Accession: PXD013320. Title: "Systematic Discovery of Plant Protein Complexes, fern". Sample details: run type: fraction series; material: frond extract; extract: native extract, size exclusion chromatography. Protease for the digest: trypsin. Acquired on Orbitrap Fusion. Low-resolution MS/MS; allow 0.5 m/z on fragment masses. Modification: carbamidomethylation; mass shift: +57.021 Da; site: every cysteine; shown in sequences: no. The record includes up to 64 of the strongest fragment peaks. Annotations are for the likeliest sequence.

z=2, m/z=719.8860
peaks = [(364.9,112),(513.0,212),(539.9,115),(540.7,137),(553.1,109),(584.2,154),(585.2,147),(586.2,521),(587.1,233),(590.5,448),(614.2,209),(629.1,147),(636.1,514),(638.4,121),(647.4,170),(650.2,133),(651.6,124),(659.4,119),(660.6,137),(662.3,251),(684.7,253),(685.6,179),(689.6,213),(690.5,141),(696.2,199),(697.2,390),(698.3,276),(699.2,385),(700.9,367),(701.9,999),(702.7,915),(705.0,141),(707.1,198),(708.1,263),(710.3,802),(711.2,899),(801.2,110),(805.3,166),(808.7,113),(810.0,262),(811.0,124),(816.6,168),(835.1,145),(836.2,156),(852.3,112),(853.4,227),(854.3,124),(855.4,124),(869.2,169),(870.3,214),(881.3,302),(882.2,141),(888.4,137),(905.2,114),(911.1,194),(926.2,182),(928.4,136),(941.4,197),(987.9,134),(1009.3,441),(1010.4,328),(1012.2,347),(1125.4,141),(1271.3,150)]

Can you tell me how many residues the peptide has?
It contains 16 residues.

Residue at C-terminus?
Lysine (K).

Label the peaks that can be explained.
  513.0 y5
  584.2 y6
  590.5 y13++
  629.1 b8
  662.3 y15++
  697.2 y7
  881.3 y9
  882.2 y9 M+1
  926.2 b11
  1009.3 y11
  1010.4 y11 M+1

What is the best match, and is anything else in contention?
DGSGIGAALLAAAHSK (firm)